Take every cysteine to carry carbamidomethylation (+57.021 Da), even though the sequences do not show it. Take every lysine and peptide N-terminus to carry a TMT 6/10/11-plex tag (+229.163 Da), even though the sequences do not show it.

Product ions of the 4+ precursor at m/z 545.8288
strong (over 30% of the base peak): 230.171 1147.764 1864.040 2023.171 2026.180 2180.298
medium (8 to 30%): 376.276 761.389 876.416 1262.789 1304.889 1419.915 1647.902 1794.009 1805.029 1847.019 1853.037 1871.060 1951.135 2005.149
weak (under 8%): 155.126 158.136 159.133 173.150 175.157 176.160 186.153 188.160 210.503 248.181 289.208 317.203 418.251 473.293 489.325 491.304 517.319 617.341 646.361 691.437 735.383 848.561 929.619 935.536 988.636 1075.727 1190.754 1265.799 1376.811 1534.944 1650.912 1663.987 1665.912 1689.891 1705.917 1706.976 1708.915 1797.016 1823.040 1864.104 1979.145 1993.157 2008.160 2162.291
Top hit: STVEDDKVKDK - 0.99
PTMs: only the fixed ones; Calculated monoisotopic mass: 2179.2871 Da; Error: -0.5 ppm; Explained intensity: 42%; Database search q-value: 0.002; Measured neutral mass: 2179.286 Da; Stretches of unproven order: none
Interpreted peaks: 230.17 cleaved tag, 289.21 a1, 317.20 b1, 376.28 y1, 418.25 b2, 473.29 y2-18, 489.33 a3, 491.30 y2, 517.32 b3, 617.34 b7(2+), 646.36 b4, 761.39 b5, 848.56 y3, 876.42 b6, 929.62 y4-18, 1304.89 y5, 1419.92 y6, 1534.94 y7, 1663.99 y8, 1805.03 b10, 1864.10 y10, 2180.30 parent

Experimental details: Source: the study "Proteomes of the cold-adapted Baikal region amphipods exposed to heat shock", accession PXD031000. The proteins were cleaved with trypsin. Recorded on Q Exactive. Fragment peaks have been charge-reduced to 1+ wherever their charge could be determined.